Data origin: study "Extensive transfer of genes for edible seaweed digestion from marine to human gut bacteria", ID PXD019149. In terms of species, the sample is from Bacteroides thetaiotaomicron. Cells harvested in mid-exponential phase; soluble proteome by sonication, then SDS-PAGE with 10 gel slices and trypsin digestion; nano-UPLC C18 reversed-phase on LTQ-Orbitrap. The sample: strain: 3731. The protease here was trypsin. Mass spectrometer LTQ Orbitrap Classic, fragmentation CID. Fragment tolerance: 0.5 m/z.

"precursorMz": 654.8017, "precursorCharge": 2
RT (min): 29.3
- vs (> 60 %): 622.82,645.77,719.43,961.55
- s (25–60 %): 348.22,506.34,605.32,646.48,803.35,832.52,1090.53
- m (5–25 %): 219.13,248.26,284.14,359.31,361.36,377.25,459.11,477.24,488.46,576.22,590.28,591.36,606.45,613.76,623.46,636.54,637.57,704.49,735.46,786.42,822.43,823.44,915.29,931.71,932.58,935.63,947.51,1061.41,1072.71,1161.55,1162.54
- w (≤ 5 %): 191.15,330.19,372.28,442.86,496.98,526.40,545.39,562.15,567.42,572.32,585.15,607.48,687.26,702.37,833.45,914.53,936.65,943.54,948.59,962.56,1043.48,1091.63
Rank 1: M[Oxidation]AEELNVEETK
Assignment confidence: 99%
Modified residues: oxidation on M1; Molecular formula: C53H89N13O23S; Error: -2.0 ppm; Share of listed intensity explained: 71%; Residues whose order the peaks leave open: none
Peak labels: 248.26 -> y(2); 377.25 -> y(3); 506.34 -> y(4); 605.32 -> y(5); 719.43 -> y(6); 832.52 -> y(7); 961.55 -> y(8); 1090.53 -> y(9); 1161.55 -> y(10); 219.13 -> b(2); 348.22 -> b(3); 477.24 -> b(4); 590.28 -> b(5); 704.49 -> b(6); 803.35 -> b(7); 1061.41 -> b(9); 1162.54 -> b(10); 359.31 -> y(3)-18; 702.37 -> y(6)-17; 943.54 -> y(8)-18; 1072.71 -> y(9)-18; 330.19 -> b(3)-18; 572.32 -> b(5)-18; 687.26 -> b(6)-17; 786.42 -> b(7)-17; 914.53 -> b(8)-18; 1043.48 -> b(9)-18; 191.15 -> a(2); 645.77 -> parent-18(2+); 591.36 -> b(5)+i; 606.45 -> y(5)+i; 833.45 -> y(7)+i; 962.56 -> y(8)+i; 1091.63 -> y(9)+i